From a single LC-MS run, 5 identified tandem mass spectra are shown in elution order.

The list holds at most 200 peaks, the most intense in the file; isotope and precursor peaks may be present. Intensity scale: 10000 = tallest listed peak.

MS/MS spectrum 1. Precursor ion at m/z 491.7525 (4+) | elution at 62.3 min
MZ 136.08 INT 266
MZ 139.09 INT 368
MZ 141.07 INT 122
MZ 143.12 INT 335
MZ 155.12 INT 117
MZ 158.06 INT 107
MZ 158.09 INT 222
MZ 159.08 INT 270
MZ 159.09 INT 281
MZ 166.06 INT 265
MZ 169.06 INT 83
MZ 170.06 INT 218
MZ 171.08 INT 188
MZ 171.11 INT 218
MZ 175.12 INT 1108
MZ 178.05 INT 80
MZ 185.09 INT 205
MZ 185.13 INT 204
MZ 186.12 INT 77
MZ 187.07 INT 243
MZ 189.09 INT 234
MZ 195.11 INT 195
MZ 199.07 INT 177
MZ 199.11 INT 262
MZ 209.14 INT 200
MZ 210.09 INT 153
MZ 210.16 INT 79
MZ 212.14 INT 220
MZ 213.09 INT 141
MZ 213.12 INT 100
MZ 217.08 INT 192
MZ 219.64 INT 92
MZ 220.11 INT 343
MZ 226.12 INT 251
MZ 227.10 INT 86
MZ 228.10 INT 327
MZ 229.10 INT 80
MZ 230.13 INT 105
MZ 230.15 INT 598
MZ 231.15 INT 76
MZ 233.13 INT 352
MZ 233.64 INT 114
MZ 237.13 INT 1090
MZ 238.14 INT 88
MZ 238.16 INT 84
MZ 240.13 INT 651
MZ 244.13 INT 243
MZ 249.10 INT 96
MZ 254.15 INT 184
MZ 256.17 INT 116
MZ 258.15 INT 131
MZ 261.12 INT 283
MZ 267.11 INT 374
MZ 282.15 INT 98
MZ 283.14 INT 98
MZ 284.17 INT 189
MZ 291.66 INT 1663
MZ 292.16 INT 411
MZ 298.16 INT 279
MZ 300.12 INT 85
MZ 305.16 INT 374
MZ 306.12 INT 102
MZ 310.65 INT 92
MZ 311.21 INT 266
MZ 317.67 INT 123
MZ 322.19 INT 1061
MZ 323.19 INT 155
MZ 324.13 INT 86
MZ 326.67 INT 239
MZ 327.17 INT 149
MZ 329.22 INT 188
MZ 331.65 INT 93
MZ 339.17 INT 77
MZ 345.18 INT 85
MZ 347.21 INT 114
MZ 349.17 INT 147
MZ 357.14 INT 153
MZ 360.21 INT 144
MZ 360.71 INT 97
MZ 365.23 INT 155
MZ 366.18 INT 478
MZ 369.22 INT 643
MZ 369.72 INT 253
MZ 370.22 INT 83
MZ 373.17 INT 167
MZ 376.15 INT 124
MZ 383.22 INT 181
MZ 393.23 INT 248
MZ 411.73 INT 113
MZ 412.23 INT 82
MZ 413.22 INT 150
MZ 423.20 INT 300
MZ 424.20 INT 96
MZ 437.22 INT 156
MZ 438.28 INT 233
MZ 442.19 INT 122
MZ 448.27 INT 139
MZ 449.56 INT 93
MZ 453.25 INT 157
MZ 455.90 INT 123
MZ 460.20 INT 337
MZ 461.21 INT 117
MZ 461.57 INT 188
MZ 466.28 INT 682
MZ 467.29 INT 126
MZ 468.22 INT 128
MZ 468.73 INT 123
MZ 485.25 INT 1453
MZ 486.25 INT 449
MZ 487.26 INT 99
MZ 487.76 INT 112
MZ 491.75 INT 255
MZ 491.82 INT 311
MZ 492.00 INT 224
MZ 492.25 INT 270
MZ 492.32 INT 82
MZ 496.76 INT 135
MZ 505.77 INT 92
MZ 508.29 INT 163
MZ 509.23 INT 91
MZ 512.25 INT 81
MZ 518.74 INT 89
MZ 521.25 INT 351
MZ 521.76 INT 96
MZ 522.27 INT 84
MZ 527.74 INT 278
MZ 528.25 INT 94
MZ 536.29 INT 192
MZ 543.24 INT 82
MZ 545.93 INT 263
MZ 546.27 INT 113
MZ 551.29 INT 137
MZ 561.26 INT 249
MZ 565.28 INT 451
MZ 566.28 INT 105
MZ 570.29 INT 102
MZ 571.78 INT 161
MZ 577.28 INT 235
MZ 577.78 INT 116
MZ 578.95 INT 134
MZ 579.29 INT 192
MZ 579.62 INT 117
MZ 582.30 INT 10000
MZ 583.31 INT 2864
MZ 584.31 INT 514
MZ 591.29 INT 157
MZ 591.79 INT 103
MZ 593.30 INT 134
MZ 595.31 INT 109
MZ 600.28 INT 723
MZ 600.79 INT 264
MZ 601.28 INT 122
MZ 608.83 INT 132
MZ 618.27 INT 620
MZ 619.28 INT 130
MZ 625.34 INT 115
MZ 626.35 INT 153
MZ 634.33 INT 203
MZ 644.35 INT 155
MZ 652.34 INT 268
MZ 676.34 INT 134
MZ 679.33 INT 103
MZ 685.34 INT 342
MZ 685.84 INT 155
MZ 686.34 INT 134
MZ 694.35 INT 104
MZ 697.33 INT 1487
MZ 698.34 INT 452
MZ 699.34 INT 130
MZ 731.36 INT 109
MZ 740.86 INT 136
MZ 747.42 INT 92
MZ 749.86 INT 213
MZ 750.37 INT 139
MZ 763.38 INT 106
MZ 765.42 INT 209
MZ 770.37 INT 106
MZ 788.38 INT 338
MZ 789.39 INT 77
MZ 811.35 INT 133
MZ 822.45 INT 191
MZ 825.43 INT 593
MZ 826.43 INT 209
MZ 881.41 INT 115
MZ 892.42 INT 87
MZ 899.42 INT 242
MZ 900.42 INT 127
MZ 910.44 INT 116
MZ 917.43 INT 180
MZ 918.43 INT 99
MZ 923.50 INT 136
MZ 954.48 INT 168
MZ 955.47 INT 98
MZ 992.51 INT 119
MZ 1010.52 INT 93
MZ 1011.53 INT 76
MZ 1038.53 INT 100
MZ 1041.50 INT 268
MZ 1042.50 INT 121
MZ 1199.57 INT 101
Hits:
- TKVHEGLGTSEKDPYFR 99%
Matched peaks: 582.30 y4, 583.31 y4 iso1, 291.66 y4^2, 697.33 y5, 485.25 y3, 175.12 y1, 237.13 internal-VH, 322.19 y2, 466.28 b4, 240.13 internal-EK-H2O, 230.15 b2, 825.43 y6, 584.31 y4 iso2, 366.18 internal-VHE, 698.34 y5 iso1, 565.28 y4-NH3, 486.25 y3 iso1, 292.16 y4^2 iso1, 267.11 internal-HE, 305.16 y2-NH3, 233.13 internal-PY-CO, 521.25 y8^2, 685.34 y12^2, 460.20 internal-SEKD, 143.12 internal-GL-CO, 423.20 internal-VHEG, 261.12 internal-PY, 298.16 b5^2, 159.08 internal-GT, 492.25 precursor^4 iso2, 1041.50 y8, 652.34 b6, 136.08 imm. Y, 311.21 b3-H2O, 545.93 y14^3, 491.75 precursor^4, 244.13 internal-KD, 187.07 internal-EG, 326.67 b6^2, 189.09 internal-TS, 438.28 a4, 492.00 precursor^4 iso1, 158.09 y1-NH3, 212.14 b2-H2O, 171.11 internal-GL, 749.86 y13^2, 765.42 b7, 826.43 y6 iso1, 185.09 internal-DP-CO, 634.33 b12^2, 209.14 internal-VH-CO, 217.08 internal-SE, 822.45 b8, 461.57 b13^3, 171.08 internal-TS-H2O, 329.22 b3, 383.22 b7^2, 199.07 internal-SE-H2O, 954.48 y7, 373.17 internal-EKD, 571.78 y9^2, 453.25 b9-H2O^2, 591.29 y10-H2O^2, 437.22 internal-HEGL, 685.84 y12^2 iso1, 323.19 y2 iso1, 365.23 internal-KVH, 413.22 y6^2, 327.17 internal-SEK-H2O, 349.17 y5^2, 213.09 internal-DP, 448.27 b4-H2O, 750.37 y13^2 iso1, 740.86 y13-H2O^2, 923.50 b9, 496.76 b10-H2O^2, 578.95 y15^3, 686.34 y12^2 iso2, 258.15 internal-EK, 699.34 y5 iso2, 468.22 y3-NH3, 376.15 internal-DPY, 317.67 b6-H2O^2, 468.73 y7-H2O^2, 141.07 internal-GT-H2O, 1042.50 y8 iso1, 992.51 b10-H2O, 461.21 internal-SEKD iso1, 233.64 b4^2, 546.27 y14^3 iso1, 411.73 b8^2, 595.31 b5, 566.28 y4-NH3 iso1, 591.79 y10-H2O^2 iso1, 679.33 y5-H2O, 306.12 internal-HEG-H2O, 570.29 b11^2, 1199.57 y10, 213.12 b2-NH3, 487.26 y3 iso2, 283.14 y4-NH3^2, 521.76 y8^2 iso1, 424.20 internal-VHEG iso1, 249.10 internal-HE-H2O, 1010.52 b10, 505.77 b10^2, 747.42 b7-H2O, 238.14 internal-VH iso1, 324.13 internal-HEG, 345.18 internal-SEK, 169.06 internal-EG-H2O, 512.25 y8-H2O^2, 231.15 b2 iso1, 1011.53 b10 iso1

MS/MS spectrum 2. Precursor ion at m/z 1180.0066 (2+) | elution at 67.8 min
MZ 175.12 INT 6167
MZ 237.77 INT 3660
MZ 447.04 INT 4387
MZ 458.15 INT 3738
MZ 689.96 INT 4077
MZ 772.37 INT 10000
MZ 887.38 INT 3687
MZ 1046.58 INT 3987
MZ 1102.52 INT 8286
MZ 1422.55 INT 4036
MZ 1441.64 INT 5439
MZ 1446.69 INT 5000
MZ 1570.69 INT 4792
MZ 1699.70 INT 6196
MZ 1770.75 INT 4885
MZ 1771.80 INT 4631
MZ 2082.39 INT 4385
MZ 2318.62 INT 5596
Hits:
- SSDDALAEESHDSKDYTTTMR 90%
Matched peaks: 772.37 y6, 1102.52 y9, 1699.70 y14, 175.12 y1, 1441.64 y12, 1770.75 y15, 1570.69 y13, 458.15 b5-H2O, 887.38 y7

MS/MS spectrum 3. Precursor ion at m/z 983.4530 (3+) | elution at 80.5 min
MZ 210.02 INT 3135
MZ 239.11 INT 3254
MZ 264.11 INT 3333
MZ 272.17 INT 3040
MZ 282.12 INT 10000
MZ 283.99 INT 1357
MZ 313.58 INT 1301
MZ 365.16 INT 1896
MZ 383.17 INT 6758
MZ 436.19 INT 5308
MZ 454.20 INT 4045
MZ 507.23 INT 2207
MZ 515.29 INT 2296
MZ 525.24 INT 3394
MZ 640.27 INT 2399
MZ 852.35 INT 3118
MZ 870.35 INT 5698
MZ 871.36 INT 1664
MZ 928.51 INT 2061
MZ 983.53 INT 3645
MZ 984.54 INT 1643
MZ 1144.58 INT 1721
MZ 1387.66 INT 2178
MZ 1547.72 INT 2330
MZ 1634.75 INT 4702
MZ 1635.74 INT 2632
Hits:
- SGHTAADTEPPLHSC[Carbamidomethyl]GGESEASALATAAPR 90%
Matched peaks: 282.12 b3, 383.17 b4, 870.35 b9, 436.19 b5-H2O, 1634.75 y17, 454.20 b5, 525.24 b6, 264.11 b3-H2O, 239.11 internal-HT, 852.35 b9-H2O, 272.17 y2, 1635.74 y17 iso1, 640.27 b7, 1547.72 y16, 515.29 y5, 507.23 b6-H2O, 1387.66 y15, 928.51 y10, 365.16 b4-H2O, 1144.58 y12, 871.36 b9 iso1

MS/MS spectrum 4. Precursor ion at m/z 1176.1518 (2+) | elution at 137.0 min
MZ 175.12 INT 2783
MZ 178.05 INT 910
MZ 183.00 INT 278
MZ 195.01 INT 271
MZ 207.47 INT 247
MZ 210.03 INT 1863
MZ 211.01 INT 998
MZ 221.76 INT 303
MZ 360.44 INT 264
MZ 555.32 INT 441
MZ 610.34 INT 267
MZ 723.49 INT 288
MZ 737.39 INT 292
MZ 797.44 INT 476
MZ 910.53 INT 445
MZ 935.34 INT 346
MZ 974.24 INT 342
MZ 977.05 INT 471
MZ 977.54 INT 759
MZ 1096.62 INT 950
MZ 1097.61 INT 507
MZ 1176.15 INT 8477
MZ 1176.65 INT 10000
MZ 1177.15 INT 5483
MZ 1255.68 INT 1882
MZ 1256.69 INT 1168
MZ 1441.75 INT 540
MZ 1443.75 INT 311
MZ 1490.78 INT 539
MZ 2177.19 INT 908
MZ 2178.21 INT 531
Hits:
- VIADREILWPGMVLLAGNVER 90%
Matched peaks: 1176.65 precursor^2 iso1, 1176.15 precursor^2, 1177.15 precursor^2 iso2, 175.12 y1, 1255.68 y12, 1256.69 y12 iso1, 1096.62 b9, 2177.19 b20, 977.54 y17^2 iso1, 1441.75 y13, 1097.61 b9 iso1, 797.44 b7, 977.05 y17^2, 910.53 b8, 555.32 b5

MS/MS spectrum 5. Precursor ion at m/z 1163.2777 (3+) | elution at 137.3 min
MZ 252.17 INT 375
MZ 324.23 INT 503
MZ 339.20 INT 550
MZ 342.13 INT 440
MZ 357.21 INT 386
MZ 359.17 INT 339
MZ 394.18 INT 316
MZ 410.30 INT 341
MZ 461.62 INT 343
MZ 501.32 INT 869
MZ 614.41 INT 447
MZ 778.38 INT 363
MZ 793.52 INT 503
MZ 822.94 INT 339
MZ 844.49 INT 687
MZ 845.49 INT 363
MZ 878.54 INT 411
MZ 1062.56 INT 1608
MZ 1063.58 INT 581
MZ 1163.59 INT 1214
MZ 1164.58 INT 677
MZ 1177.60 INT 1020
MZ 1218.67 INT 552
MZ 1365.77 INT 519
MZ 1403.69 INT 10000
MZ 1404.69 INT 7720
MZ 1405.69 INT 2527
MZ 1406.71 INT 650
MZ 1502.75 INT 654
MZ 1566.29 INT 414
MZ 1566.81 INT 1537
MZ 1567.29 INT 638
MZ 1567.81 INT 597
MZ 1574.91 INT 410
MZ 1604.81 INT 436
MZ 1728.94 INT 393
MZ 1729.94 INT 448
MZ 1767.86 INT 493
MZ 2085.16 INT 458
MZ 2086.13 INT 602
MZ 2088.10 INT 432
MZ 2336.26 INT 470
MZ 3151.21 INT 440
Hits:
- DLKPIILGIRDNPEFYTVPEDSMETIGGVLR 90%
Matched peaks: 1403.69 y13, 1404.69 y13 iso1, 1405.69 y13 iso2, 1062.56 y10, 1177.60 y11, 501.32 y5, 844.49 y8, 1502.75 y14, 1063.58 y10 iso1, 339.20 b3-H2O, 324.23 internal-PII, 793.52 b7, 2085.16 b18, 614.41 y6, 342.13 internal-PED, 1566.29 y28^2, 1574.91 b14, 357.21 b3, 845.49 y8 iso1

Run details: Organisms in this study: Leishmania tarentolae and Trypanosoma cruzi cruzi. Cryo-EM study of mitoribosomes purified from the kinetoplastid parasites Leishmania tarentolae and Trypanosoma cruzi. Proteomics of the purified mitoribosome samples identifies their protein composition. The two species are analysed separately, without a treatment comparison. For digestion, trypsin was used. Spectra from Q Exactive, fragmentation method HCD.